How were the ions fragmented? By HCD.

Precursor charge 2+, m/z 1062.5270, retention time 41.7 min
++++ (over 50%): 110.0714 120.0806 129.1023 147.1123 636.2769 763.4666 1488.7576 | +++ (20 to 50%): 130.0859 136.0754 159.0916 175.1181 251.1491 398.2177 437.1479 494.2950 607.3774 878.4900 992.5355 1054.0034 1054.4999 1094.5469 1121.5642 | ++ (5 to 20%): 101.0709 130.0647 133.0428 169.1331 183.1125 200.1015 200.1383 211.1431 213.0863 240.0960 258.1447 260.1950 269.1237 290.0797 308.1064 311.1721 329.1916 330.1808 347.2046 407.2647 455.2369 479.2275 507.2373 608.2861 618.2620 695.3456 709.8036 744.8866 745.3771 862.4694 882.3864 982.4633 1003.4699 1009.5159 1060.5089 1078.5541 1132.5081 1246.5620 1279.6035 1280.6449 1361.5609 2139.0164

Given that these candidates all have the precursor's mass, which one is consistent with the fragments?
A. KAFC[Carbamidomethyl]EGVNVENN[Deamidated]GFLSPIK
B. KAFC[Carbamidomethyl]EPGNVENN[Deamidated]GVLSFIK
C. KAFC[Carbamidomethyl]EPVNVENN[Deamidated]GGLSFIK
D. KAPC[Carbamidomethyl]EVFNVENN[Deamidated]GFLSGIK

Best fit: B
Ion matches (b and y): 8 for A, 20 for B, 11 for C and 3 for D.

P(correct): 99%
Peak assignments:
* 147.1123 = y1
* 260.1950 = y2
* 407.2647 = y3
* 494.2950 = y4
* 607.3774 = y5
* 763.4666 = y7
* 878.4900 = y8
* 992.5355 = y9
* 1121.5642 = y10
* 1488.7576 = y14
* 744.8866 = y14²⁺
* 200.1383 = b2
* 347.2046 = b3
* 507.2373 = b4
* 636.2769 = b5
* 1003.4699 = b9
* 1132.5081 = b10
* 1246.5620 = b11
* 1361.5609 = b12
* 709.8036 = b13²⁺
* 129.1023 = y1-H2O
* 130.0859 = y1-NH3
* 183.1125 = b2-NH3
* 329.1916 = b3-H2O
* 330.1808 = b3-NH3
* 618.2620 = b5-H2O
* 608.2861 = a5
* 1054.0034 = precursor-NH3²⁺
* 269.1237 = int. PGN
* 290.0797 = int. C[Carbamidomethyl]E
* 308.1064 = int. FC[Carbamidomethyl]
* 437.1479 = int. FC[Carbamidomethyl]E
* 120.0806 = imm(F)
* 133.0428 = imm(C(cam))
* 1054.4999 = precursor-NH3²⁺ M+1